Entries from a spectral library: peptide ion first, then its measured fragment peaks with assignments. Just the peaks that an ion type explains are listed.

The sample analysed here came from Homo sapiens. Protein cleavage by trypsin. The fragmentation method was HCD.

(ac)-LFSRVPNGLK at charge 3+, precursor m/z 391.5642
(120.0807 10) <imm. F>, (128.1070 100) <a1>
(129.1024 16) <y1-H2O>, (130.0863 17) <y1-NH3>
(147.1129 27) <y1>, (212.1030 2) <int PN>
(244.1412 2) <int SR>, (260.1981 5) <y2>
(264.6593 2) <y5++>, (269.1236 3) <int PNG>
(273.6563 4) <b4++>, (275.1758 10) <a2>
(285.1590 1) <b2-H2O>, (303.1683 1) <b2>
(317.2195 5) <y3>, (323.1885 3) <b5++>
(414.2338 1) <y4-NH3>, (427.2496 4) <y8-NH3++>
(428.7383 2) <b7++>, (431.2597 3) <y4>
(435.7614 43) <y8++>, (457.2437 2) <b8++>
(490.2774 3) <int FSRV>, (500.2899 4) <y9-H2O++>
(500.7854 6) <y9-NH3++>, (509.2953 75) <y9++>
(528.3132 10) <y5>, (546.3070 2) <b4>
(617.3724 2) <a5>, (627.3809 2) <y6>
(645.3715 2) <b5>, (724.4136 5) <b6-H2O>
(885.4933 2) <a8>, (913.4865 10) <b8>
Certainty: confident, 99%

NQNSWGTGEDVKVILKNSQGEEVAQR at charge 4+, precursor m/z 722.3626
(159.0915 62) <imm. W>, (174.0871 23) <int NS-CO>
(175.1188 38) <y1>, (184.0711 22) <int NS-H2O>
(202.0819 25) <int NS>, (226.0820 82) <b2-NH3>
(242.1858 16) <int LK>, (243.1086 87) <b2>
(246.1237 30) <int SW-CO>, (274.1180 10) <int SW>
(302.0976 20) <int GED>, (303.1765 10) <y2>
(331.1400 9) <int SWG>, (340.1245 20) <b3-NH3>
(357.1502 11) <b3>, (374.2145 31) <y3>
(388.1611 17) <int NSW>, (403.1464 10) <int TGED>
(454.3387 11) <int KVIL>, (473.2821 19) <y4>
(566.9875 10) <y15+++>, (600.0110 13) <y16+++>
(602.3234 47) <y5>, (623.3109 26) <y11++>
(679.8547 31) <y12++>, (727.8885 16) <y13-NH3++>
(728.3897 19) <y13-NH3++ iso1>, (731.3713 28) <y6>
(736.3978 30) <y13++>, (753.0644 64) <y21+++>
(777.4189 21) <y14-NH3++>, (785.9289 34) <y14++>
(788.3888 100) <y7>, (849.9802 31) <y15++>
(899.4249 14) <y8-NH3>, (899.5139 30) <y16++>
(916.4550 23) <y8>, (1003.4808 70) <y9>
(1041.5479 14) <y19-NH3++>, (1050.0619 26) <y19++>
(1100.4983 17) <y10-NH3>, (1117.5243 95) <y10>
(1120.0928 20) <y21-H2O++>, (1129.0913 53) <y21++>
(1245.6250 30) <y11>, (1358.7031 36) <y12>
(1471.7928 28) <y13>, (1570.8655 23) <y14>
Certainty: confident, 99%

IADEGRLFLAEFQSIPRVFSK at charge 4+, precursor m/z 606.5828
(101.0701 18) <imm. Q>, (102.0540 15) <imm. E>
(120.0805 75) <imm. F>, (129.1020 6) <y1-H2O>
(130.0854 7) <y1-NH3>, (147.1122 9) <y1>
(157.1331 69) <a2>, (185.1279 46) <b2>
(201.0861 9) <int AE>, (234.1439 11) <y2>
(276.1338 16) <int FQ>, (367.2219 11) <y6++>
(381.2117 6) <y3>, (451.7447 9) <b8++>
(531.3143 15) <y9++>, (604.8422 26) <y10++>
(665.7158 11) <y17+++>, (666.0563 17) <y17+++ iso1>
(669.3715 13) <y11++>, (704.8863 22) <y12++>
(733.4359 100) <y6>, (747.0669 76) <y19+++>
(761.4343 10) <y13++>, (770.7444 100) <y20+++>
(846.5346 13) <y7>, (902.4695 37) <b8>
(933.5477 63) <y8>, (1061.6012 24) <y9>
Certainty: confident, 99%

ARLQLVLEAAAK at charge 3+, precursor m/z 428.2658
(115.0873 2) <int AA-CO>, (129.1027 23) <y1-H2O>
(130.0866 13) <y1-NH3>, (143.0820 3) <int AA>
(147.1132 27) <y1>, (183.0777 1) <int EA-H2O>
(185.1654 19) <int LV-CO>, (200.1395 9) <y2-H2O>
(201.0872 2) <int EA>, (211.1196 15) <b2-NH3>
(213.1604 8) <int LV>, (214.1192 2) <int AAA>
(215.1397 15) <int LE-CO>, (218.1502 33) <y2>
(228.1458 9) <b2>, (242.1504 6) <int LQ>
(243.1343 18) <int LE>, (254.1134 3) <int EAA-H2O>
(272.1244 10) <int EAA>, (289.1874 19) <y3>
(314.1711 16) <int LEA>, (324.2024 2) <b3-NH3>
(341.2301 9) <b3>, (343.1623 3) <int EAAA>
(360.2252 47) <y4>, (385.2096 10) <int LEAA>
(441.2946 13) <a4>, (452.2636 9) <b4-NH3>
(469.2893 88) <b4>, (471.2574 9) <y5-H2O>
(489.2686 38) <y5>, (554.3789 56) <a5>
(565.3449 3) <b5-NH3>, (582.3730 100) <b5>
(602.3526 74) <y6>, (653.4487 10) <a6>
(681.4418 26) <b6>, (701.4244 9) <y7>
Certainty: confident, 99%

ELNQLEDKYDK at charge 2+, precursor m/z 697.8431
(101.0718 13) <imm. Q>, (102.0557 17) <a1>
(129.1026 47) <y1-H2O>, (130.0866 23) <y1-NH3>
(136.0761 23) <imm. Y>, (147.1132 37) <y1>
(215.1395 100) <a2>, (225.1233 33) <b2-H2O>
(228.1342 9) <int LN>, (242.1497 6) <int QL>
(243.1092 37) <int NQ>, (243.1345 26) <b2>
(244.1311 12) <y2-H2O>, (262.1398 30) <y2>
(339.1670 40) <b3-H2O>, (356.1932 27) <int LNQ>
(357.1806 10) <b3>, (407.1918 7) <y3-H2O>
(425.2024 35) <y3>, (467.2252 21) <b4-H2O>
(485.2361 14) <b4>, (511.2506 15) <y8-NH3++>
(522.2188 9) <int DKYD>, (535.2867 10) <y4-H2O>
(553.2985 29) <y4>, (568.2623 7) <y9-NH3++>
(576.7780 20) <y9++>, (580.3093 9) <b5-H2O>
(668.3254 28) <y5>, (779.3568 16) <y6-H2O>
(797.3660 55) <y6>, (910.4531 56) <y7>
(1021.4893 20) <y8-NH3>, (1038.5117 12) <y8>
(1135.5326 12) <y9-NH3>, (1152.5533 28) <y9>
Certainty: confident, 99%